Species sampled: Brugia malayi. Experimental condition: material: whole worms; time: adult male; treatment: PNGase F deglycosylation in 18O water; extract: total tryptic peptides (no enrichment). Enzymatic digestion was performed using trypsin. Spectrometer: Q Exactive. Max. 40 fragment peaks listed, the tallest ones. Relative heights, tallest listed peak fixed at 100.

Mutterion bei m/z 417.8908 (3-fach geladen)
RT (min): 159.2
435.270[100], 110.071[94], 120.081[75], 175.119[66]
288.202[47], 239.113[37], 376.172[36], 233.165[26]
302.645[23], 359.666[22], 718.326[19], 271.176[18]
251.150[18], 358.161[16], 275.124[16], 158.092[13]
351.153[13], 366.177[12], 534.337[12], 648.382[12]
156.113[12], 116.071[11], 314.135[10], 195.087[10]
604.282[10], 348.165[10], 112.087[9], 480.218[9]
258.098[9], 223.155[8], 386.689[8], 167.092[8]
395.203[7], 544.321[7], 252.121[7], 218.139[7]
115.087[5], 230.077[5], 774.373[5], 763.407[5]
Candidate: THHLDNVFIR 99%
PTMs: none | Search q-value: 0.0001 | Neutral mass: 1250.651 Da | Stretches of unproven order: T1-H2
Fragment assignments:
mz,ion
435.270,y3+
110.071,H immonium
120.081,F immonium
175.119,y1+
288.202,y2+
239.113,b2+
376.172,b3+
302.645,b5++
359.666,b6++
718.326,b6+
271.176,y2-NH3+
251.150,HL internal
358.161,b3-H2O+
275.124,HH internal
158.092,y1-NH3+
351.153,b6-NH3++
366.177,HLD internal
534.337,y4+
648.382,y5+
604.282,b5+
112.087,R-NH3 immonium
480.218,HLDN internal
223.155,HL-CO internal
218.139,y3++
230.077,DN internal
763.407,y6+